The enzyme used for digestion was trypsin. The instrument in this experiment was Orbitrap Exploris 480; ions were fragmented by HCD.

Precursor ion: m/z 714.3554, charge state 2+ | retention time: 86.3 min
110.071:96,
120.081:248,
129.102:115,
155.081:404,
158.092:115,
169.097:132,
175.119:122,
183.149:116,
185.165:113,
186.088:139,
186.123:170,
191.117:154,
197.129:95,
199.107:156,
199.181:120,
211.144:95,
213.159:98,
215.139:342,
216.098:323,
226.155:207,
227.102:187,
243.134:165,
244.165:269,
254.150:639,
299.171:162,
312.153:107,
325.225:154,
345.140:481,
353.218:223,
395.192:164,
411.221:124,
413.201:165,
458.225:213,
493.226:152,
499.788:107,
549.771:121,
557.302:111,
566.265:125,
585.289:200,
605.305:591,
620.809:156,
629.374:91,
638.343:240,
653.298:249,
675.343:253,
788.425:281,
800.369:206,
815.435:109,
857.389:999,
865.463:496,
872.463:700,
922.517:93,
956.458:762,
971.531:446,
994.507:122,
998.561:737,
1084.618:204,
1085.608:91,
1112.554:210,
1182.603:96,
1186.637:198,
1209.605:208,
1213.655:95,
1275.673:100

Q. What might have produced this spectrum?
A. FAPGVVGFSGYNGR - near certain

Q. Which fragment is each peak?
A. y1 = 175.119, y5 = 566.265, y6 = 653.298, y7 = 800.369, y8 = 857.389, y9 = 956.458, y11 = 1112.554, y12 = 1209.605, y12++ = 605.305, y1-NH3 = 158.092, a2 = 191.117, int(PGV) = 254.150, int(PGVV) = 353.218, imm F = 120.081
Probable second peptide in the scan: TNELVGWVQGTPK (2+), giving b2 = 216.098, y2 = 244.165, b3 = 345.140, b4 = 458.225, y8 = 872.463, y9 = 971.531, y10 = 1084.618, y11 = 1213.655